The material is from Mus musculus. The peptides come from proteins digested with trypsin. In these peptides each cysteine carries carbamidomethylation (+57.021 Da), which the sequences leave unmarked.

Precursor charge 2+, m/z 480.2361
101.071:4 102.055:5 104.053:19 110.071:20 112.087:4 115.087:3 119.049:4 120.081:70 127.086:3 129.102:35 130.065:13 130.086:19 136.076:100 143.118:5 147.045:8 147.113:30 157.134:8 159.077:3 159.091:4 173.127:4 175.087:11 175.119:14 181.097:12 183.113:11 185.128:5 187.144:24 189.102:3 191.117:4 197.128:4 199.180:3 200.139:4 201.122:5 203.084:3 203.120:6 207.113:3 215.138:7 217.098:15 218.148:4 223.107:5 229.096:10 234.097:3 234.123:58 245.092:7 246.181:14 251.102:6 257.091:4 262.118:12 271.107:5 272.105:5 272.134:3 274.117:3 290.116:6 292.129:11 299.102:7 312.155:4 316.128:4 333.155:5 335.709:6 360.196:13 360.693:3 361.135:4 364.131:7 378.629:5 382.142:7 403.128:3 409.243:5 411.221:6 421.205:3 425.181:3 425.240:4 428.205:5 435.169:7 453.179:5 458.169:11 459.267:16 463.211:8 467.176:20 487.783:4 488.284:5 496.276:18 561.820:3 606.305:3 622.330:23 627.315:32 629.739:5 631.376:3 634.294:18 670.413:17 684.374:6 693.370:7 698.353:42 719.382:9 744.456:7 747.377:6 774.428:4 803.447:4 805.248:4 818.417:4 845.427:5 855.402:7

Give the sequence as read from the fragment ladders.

With a charge of 2+, the precursor at m/z 480.2361 amounts to 958.458 Da as a neutral molecule.

The y series goes from the C-terminus, and its starting value is water plus a proton (19.018):
y1 147.113: +128.095 = K
y2 246.181: +99.068 = V
y3 409.243: +163.062 = Y
y4 496.276: +87.033 = S
y5 627.315: +131.039 = M
y6 698.353: +71.038 = A
y7 845.427: +147.074 = F
Interval from the last y ion to the full peptide (MH+): 114.04 = N

b ions, from the N-terminus, starting at a proton (1.007):
b2 262.118: +261.111 = maybe F + N; order not shown
b3 333.155: +71.037 = A

matched_peptide = NFAMSYVK; calculated_mass = 958.458 Da.

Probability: 99%
Ion assignments: {"104.053": "M immonium", "120.081": "F immonium", "129.102": "y1-H2O", "130.086": "y1-NH3", "136.076": "Y immonium", "147.113": "y1", "203.084": "internal AM", "223.107": "internal SY-CO", "234.123": "a2", "245.092": "b2-NH3", "246.181": "y2", "251.102": "internal SY", "262.118": "b2", "272.105": "internal AMS-H2O", "290.116": "internal AMS", "316.128": "b3-NH3", "333.155": "b3", "364.131": "internal MSY-H2O", "382.142": "internal MSY", "409.243": "y3", "453.179": "internal AMSY", "496.276": "y4", "627.315": "y5", "698.353": "y6", "845.427": "y7"}